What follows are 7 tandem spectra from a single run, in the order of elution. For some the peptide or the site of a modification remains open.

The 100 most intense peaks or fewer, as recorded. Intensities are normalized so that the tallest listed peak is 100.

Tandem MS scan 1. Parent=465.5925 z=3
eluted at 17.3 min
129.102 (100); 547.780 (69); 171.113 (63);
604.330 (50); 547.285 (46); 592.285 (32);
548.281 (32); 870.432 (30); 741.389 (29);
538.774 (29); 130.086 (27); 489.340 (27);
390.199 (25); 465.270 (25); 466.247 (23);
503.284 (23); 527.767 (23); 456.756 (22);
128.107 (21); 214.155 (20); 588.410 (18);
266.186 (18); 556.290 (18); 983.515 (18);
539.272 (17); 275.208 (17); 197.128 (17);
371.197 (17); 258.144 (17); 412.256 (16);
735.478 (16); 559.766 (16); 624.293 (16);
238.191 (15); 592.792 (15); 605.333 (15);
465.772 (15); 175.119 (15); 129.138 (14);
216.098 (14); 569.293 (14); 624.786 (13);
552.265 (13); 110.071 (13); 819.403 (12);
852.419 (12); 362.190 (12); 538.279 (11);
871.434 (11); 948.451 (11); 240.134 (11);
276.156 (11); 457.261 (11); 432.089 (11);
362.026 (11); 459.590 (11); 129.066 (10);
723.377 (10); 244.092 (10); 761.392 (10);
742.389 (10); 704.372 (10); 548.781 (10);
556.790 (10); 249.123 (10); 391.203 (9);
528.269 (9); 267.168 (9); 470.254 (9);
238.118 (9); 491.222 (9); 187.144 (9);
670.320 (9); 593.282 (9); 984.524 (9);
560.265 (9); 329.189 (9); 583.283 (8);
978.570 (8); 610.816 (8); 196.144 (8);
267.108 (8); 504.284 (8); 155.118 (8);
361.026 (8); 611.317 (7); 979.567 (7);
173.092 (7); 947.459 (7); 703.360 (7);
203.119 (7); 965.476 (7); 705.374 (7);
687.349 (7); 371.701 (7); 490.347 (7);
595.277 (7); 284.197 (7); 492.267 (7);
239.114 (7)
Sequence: (ac)-LKQIEHTLNEK - 85%; or none of these - 15%
Calculated mass: 1393.7565 Da
Error: -0.6 ppm
Intensity explained: 46%
Observed mass: 1393.756 Da
Peaks accounted for: y2 (276.16) | y3 (390.20) | y4 (503.28) | y5 (604.33) | y6 (741.39) | y6(2+) (371.20) | y7 (870.43) | y8 (983.52) | y9(2+) (556.29) | b2 (284.20) | b3 (412.26) | y1-H2O (129.10) | y1-NH3 (130.09) | y2-H2O (258.14) | y6-H2O (723.38) | y6-H2O(2+) (362.19) | y7-H2O (852.42) | y9-H2O(2+) (547.29) | y9-NH3(2+) (547.78) | b2-H2O (266.19) | b2-NH3 (267.17) | a1 (128.11) | prec-H2O(3+) (459.59) | imm(H) (110.07) | y6(2+) iso1 (371.70) | y3 iso1 (391.20) | y4 iso1 (504.28) | y9-NH3(2+) iso1 (548.28) | y9-NH3(2+) iso2 (548.78) | y9(2+) iso1 (556.79) | y5 iso1 (605.33) | y6 iso1 (742.39) | y7 iso1 (871.43) | y8 iso1 (984.52)

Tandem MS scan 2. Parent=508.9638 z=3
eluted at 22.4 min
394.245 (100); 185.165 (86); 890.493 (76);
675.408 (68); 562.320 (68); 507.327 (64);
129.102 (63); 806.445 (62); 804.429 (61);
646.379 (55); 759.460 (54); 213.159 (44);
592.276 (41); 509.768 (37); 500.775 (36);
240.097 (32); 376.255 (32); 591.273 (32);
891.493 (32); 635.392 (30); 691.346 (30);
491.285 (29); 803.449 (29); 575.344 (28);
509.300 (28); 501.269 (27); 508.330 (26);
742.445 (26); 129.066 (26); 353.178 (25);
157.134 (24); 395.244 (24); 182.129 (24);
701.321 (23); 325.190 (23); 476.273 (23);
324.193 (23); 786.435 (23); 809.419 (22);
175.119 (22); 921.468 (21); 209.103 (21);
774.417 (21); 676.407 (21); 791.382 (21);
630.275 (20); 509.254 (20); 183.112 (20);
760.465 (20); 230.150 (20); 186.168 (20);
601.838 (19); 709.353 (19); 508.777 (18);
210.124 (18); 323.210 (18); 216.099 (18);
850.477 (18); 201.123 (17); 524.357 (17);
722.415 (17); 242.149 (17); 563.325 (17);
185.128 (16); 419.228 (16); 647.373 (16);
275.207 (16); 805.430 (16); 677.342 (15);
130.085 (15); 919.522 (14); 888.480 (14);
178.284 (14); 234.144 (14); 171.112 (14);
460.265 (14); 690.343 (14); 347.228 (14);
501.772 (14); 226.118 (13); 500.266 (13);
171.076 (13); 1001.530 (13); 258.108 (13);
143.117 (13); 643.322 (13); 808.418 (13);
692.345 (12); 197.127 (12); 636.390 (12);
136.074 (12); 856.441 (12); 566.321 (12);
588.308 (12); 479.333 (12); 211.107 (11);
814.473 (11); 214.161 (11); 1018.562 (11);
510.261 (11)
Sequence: no reliable match
Observed mass: 1523.870 Da

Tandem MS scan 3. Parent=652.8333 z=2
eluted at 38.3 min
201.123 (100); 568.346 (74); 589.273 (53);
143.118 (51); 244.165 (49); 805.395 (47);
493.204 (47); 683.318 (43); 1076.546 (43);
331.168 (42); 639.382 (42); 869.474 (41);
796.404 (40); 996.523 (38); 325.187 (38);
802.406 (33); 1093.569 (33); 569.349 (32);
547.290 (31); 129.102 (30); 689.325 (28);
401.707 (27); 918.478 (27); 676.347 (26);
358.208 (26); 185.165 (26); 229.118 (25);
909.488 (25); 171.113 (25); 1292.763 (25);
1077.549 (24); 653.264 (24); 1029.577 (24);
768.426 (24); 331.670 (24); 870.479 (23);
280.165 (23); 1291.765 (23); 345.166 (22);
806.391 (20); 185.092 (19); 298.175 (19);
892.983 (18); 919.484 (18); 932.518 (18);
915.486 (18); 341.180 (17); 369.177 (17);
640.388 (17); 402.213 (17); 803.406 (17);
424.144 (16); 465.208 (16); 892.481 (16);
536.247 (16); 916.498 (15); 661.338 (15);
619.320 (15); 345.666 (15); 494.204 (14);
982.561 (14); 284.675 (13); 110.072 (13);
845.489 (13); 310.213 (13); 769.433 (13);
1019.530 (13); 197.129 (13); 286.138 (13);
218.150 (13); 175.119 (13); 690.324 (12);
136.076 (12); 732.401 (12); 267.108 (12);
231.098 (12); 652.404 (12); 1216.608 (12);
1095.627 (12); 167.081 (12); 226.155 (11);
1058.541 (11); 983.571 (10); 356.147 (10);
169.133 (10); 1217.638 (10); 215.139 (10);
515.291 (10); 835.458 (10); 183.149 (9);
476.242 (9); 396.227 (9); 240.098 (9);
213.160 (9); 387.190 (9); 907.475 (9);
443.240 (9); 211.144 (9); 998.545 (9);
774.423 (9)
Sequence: DLGTIESLEEAK - 99%
Calculated mass: 1303.6507 Da
Error: +1.0 ppm
Intensity explained: 21%
Observed mass: 1303.652 Da
Peptide ends: one end was not made by the enzyme
Peaks accounted for: y2 (218.15) | y4 (476.24) | y6 (676.35) | y7 (805.40) | y8 (918.48) | y9 (1019.53) | y10 (1076.55) | b2 (229.12) | b3 (286.14) | b4 (387.19) | y1-H2O (129.10) | y10-H2O (1058.54) | b4-H2O (369.18) | a2 (201.12) | y7 iso1 (806.39) | y8 iso1 (919.48) | y10 iso1 (1077.55)

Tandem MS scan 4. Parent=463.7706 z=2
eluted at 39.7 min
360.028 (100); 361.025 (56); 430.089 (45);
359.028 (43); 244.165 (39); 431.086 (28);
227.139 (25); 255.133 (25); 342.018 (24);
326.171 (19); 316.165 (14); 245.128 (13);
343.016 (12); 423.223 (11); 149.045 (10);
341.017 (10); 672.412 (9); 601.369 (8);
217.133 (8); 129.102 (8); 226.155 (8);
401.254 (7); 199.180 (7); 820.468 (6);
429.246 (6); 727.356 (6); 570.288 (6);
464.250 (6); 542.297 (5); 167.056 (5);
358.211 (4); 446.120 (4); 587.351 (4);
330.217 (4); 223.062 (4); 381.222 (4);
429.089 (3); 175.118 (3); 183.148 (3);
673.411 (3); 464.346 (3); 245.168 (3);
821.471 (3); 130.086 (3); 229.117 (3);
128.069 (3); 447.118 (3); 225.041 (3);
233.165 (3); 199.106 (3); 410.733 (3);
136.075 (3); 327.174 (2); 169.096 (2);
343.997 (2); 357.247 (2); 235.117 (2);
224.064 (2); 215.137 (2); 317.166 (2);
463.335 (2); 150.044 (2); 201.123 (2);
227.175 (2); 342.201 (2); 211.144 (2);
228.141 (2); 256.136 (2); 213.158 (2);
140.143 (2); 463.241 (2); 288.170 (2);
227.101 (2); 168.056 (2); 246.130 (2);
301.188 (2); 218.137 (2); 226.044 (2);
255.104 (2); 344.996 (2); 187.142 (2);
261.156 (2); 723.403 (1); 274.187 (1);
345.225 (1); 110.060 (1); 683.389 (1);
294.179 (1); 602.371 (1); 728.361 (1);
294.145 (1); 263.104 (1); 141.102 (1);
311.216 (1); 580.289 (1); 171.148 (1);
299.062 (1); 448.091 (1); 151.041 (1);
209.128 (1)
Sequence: (+26)-VEAPFIPK - 90%
Calculated mass: 925.5273 Da
Error: -0.7 ppm
Intensity explained: 29%
Observed mass: 925.527 Da
Peaks accounted for: y2 (244.17) | y3 (357.25) | y5 (601.37) | y5(2+) (301.19) | y6 (672.41) | b2 (255.13) | b3 (326.17) | b4 (423.22) | b5 (570.29) | y1-H2O (129.10) | y1-NH3 (130.09) | y2-H2O (226.16) | a2 (227.14) | a5 (542.30) | internal-APF (316.17) | internal-PFI (358.21) | internal-APFI (429.25) | a2 iso1 (228.14) | y2 iso1 (245.17) | b2 iso1 (256.14) | internal-APF iso1 (317.17) | b3 iso1 (327.17) | y5 iso1 (602.37) | y6 iso1 (673.41)

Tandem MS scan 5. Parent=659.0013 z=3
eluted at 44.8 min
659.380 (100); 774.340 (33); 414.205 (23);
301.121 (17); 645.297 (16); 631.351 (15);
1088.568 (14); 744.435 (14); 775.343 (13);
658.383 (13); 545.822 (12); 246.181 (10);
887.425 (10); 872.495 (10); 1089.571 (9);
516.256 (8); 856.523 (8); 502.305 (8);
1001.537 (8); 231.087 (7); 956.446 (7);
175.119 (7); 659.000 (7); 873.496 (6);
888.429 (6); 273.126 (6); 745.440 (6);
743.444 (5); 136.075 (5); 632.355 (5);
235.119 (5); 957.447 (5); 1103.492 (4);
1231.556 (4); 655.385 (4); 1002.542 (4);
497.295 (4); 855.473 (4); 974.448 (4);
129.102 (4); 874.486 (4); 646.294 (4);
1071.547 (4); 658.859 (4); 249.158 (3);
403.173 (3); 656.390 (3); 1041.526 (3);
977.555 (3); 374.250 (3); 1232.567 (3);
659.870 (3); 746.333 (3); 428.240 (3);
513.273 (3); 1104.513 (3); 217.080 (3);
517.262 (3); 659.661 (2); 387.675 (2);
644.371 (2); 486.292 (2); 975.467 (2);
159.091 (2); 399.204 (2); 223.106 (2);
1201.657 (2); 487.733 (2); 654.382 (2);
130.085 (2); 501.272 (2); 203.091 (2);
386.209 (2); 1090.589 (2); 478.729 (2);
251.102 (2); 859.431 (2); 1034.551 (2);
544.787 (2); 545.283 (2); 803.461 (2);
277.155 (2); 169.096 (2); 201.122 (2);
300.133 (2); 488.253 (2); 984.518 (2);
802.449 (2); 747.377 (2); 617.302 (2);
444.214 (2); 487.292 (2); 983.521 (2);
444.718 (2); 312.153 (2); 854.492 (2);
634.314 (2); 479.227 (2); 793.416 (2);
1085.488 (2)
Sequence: no reliable match
Observed mass: 1973.982 Da

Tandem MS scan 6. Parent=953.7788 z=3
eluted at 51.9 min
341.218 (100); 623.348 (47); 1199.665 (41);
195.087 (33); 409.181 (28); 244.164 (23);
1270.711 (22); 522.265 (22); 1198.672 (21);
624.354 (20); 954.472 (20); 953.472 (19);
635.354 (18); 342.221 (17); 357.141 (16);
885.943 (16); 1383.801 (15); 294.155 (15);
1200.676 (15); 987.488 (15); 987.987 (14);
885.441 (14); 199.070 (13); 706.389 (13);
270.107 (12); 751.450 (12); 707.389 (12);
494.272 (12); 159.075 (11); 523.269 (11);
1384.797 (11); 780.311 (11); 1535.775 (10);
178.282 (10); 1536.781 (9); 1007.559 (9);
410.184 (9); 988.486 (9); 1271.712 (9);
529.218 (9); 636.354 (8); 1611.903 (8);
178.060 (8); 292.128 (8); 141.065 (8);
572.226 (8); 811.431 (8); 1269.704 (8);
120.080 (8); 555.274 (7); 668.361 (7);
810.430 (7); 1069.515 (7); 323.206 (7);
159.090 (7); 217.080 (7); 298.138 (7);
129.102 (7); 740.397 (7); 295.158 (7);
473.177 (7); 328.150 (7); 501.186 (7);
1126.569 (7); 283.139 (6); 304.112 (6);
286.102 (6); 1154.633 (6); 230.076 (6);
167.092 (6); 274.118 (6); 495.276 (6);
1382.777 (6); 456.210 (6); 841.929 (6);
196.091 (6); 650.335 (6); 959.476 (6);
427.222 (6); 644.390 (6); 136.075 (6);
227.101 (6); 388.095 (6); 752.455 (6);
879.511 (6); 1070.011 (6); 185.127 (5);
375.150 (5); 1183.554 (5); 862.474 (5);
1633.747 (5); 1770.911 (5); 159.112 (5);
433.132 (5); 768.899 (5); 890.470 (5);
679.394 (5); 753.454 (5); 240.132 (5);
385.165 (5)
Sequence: ASQ(deam)SVDFDGDSFMNWYQQKPGQPPK selected as M+1 - 85%; or none of these - 15%
Calculated mass: 2857.2654 Da
Intensity explained: 32%
Observed mass: 2858.315 Da (M+1 peak)
Peaks accounted for: y2 (244.16) | y3 (341.22) | y6 (623.35) | y7 (751.45) | y9 (1007.56) | b2 (159.08) | b4 (375.15) | y1-H2O (129.10) | y3-H2O (323.21) | y8-NH3 (862.47) | b2-H2O (141.07) | b3-H2O (270.11) | b4-H2O (357.14) | b5-H2O (456.21) | internal-PGQ (283.14) | internal-SQ(deam)S-H2O (286.10) | internal-SQ(deam)S (304.11) | imm(F) (120.08) | imm(Y) (136.08) | imm(W) (159.09) | y3 iso1 (342.22) | y6 iso1 (624.35) | y7 iso1 (752.46) | y7 iso2 (753.45)

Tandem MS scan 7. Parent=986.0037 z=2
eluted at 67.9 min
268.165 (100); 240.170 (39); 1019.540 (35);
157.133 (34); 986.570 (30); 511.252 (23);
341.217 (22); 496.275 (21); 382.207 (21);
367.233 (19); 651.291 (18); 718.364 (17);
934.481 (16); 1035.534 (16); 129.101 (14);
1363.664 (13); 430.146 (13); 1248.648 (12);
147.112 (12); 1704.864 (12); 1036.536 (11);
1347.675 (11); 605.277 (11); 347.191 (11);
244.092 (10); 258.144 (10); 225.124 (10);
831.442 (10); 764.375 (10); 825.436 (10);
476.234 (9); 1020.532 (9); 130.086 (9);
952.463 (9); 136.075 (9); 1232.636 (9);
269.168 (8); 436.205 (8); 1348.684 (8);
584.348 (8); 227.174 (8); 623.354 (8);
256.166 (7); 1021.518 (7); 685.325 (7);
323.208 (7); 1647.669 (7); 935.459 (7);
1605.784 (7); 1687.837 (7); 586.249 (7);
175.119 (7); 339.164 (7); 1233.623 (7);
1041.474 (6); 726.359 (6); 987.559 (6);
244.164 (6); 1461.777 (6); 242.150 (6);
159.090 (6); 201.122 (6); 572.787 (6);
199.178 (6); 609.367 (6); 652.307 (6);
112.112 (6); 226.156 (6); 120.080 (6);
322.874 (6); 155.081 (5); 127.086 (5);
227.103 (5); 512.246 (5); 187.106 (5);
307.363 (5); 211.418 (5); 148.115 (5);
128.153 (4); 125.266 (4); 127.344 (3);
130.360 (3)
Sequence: (+26)-LQNELDNVSTLLEEAEK - 85%; or none of these - 15%
Calculated mass: 1969.9844 Da
Error: +4.3 ppm
Intensity explained: 44%
Observed mass: 1969.993 Da
Peaks accounted for: y1 (147.11) | y3 (347.19) | y4 (476.23) | y5 (605.28) | y6 (718.36) | y7 (831.44) | y9 (1019.54) | y11 (1232.64) | y12 (1347.68) | b2 (268.17) | b3 (382.21) | b4 (511.25) | b8 (952.46) | y1-H2O (129.10) | y1-NH3 (130.09) | y2-H2O (258.14) | b8-NH3 (935.46) | a1 (112.11) | a2 (240.17) | internal-VS (187.11) | internal-LL-CO (199.18) | internal-LL (227.17) | internal-NE (244.09) | b2 iso1 (269.17) | y12 iso1 (1348.68)

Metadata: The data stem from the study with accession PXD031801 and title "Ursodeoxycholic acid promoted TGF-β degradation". The analysed material came from Mus musculus. For digestion, trypsin was used. The peptide ions were fragmented by HCD; the mass spectrometer was Orbitrap Fusion Lumos.